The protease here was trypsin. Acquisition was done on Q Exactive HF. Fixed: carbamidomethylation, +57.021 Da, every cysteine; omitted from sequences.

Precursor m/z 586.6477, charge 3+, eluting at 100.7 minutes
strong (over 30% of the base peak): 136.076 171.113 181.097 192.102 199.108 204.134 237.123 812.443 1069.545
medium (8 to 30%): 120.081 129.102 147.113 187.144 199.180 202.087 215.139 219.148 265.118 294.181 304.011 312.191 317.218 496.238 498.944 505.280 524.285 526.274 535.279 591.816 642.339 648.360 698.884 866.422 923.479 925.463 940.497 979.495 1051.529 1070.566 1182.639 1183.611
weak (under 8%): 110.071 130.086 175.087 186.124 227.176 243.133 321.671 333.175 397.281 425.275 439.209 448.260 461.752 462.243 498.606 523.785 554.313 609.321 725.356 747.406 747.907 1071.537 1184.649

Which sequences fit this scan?
YTPTIIEQGIHGMIGK
Estimated confidence: 0.99

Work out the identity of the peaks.
m/z 110.07: imm. H
m/z 129.10: y1-H2O
m/z 130.09: y1-NH3
m/z 136.08: imm. Y
m/z 147.11: y1
m/z 171.11: internal GI
m/z 181.10: internal TP-H2O
m/z 186.12: y2-H2O
m/z 187.14: internal TI-CO
m/z 199.11: internal TP
m/z 199.18: internal II-CO
m/z 204.13: y2
m/z 215.14: internal TI
m/z 227.18: internal II
m/z 237.12: a2
m/z 243.13: internal IE
m/z 265.12: b2
m/z 294.18: internal PTI-H2O
m/z 312.19: internal PTI
m/z 317.22: y3
m/z 321.67: y6++
m/z 425.28: internal PTII
m/z 439.21: internal IHGM
m/z 448.26: y4
m/z 462.24: y9-NH3++
m/z 498.61: y14+++
m/z 498.94: y14+++ M+1
m/z 505.28: y5
m/z 526.27: y10-H2O++
m/z 535.28: y10++
m/z 591.82: y11++
m/z 642.34: y6
m/z 648.36: y12++
m/z 698.88: y13++
m/z 747.41: y14++
m/z 747.91: y14++ M+1
m/z 812.44: y8
m/z 923.48: y9-NH3
m/z 940.50: y9
m/z 1051.53: y10-H2O
m/z 1069.55: y10
m/z 1182.64: y11